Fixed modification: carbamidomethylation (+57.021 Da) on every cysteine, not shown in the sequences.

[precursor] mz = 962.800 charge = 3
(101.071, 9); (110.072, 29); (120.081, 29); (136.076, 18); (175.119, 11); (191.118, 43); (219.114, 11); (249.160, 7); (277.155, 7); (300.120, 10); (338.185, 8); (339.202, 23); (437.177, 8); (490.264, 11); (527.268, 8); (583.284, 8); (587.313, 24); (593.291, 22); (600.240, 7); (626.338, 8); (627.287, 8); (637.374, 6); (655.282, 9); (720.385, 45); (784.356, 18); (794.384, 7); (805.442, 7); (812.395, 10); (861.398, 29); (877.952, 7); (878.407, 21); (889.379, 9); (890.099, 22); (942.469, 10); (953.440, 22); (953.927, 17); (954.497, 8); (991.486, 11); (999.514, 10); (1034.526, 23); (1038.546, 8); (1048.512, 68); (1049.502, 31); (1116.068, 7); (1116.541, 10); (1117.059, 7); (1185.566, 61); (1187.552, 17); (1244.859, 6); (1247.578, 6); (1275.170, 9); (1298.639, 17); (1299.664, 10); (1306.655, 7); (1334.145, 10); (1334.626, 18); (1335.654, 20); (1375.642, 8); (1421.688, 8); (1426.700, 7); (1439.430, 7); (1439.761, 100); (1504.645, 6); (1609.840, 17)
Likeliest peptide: AFPSDHYAIESQLQLHGLNIEESMR with an M+1 precursor
Match confidence: 0.90
Elemental formula: C126H193N35O41S
Theoretical neutral mass: 2884.3814 Da
Matched intensity: 44%
Protein: Kynureninase (KYNU, Q16719)
Residues: 164-188
Labelled peaks: {"y1": 175.119, "y7": 878.407, "y8": 991.486, "y9": 1048.512, "y10": 1185.566, "y10(2+)": 593.291, "y11": 1298.639, "y12": 1426.700, "y15(2+)": 877.952, "y16(2+)": 942.469, "y18(2+)": 1034.526, "y19(2+)": 1116.068, "y23(2+)": 1334.145, "b2": 219.114, "b6": 655.282, "b8": 889.379, "b14(2+)": 794.384, "a2": 191.118, "a6": 627.287, "int PSD": 300.120, "int PSDH": 437.177, "int PSDHY": 600.240, "immonium Q": 101.071, "immonium H": 110.072, "immonium F": 120.081, "immonium Y": 136.076}

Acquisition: Sampled organism(s): Homo sapiens. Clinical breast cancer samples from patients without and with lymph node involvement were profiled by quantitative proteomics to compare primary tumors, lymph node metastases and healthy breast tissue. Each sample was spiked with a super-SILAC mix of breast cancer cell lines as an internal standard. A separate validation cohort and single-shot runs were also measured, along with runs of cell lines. The sample: strain: MCF7; material: cell line. Enzymatic digestion was performed using trypsin. Precursor fragmentation: HCD.